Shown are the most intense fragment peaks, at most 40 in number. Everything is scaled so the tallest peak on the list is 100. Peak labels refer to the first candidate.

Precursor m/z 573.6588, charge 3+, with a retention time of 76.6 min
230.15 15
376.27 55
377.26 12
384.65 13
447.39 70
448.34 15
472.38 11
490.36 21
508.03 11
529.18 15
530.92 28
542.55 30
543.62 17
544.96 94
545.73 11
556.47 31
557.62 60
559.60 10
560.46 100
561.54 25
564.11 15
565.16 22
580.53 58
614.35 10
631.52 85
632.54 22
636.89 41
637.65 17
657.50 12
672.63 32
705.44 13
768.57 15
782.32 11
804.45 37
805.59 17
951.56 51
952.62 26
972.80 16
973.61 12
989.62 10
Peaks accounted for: y(1) +K[TMT6plex] (376.27) | y(2) +A (447.39) | y(3) +L (560.46) | y(4) +A (631.52) | y(5) +H (768.57) | y(7)²⁺ +VF (508.03) | b(4) (705.44) | b(5) +V (804.45) | b(6) +F (951.56) | b(7)²⁺ +H (544.96) | b(8)²⁺ +A (580.53) | b(10)²⁺ +LA (672.63) | y(3)-H2O (542.55) | y(1) 13C (377.26) | y(3) 13C (561.54) | y(4) 13C (632.54) | b(5) 13C (805.59) | b(6) 13C (952.62)
Likeliest peptide: [TMT6plex]-W[Dioxidation]GAEVFHALAK[TMT6plex]
Confidence in the match: very likely, 90%
Could also be: nothing close
Elemental formula: C75[13C]8H125N17[15N]2O20
Calculated mass: 1717.9557 Da
Share of listed intensity explained: 65%
Cleavages seen: 7 of 10
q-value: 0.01
Measured neutral mass: 1717.955 Da

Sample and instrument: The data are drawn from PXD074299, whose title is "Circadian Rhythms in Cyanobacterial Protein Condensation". The sample is from Synechococcus elongatus PCC 7942 = FACHB-805. Sample conditions: strain: PCC 7942; time: dusk; extract: insoluble pellet fraction. The digestion used trypsin. Fragment spectra were generated by CID and measured on Orbitrap Fusion Lumos. Fragment m/z values are accurate only to about 0.5.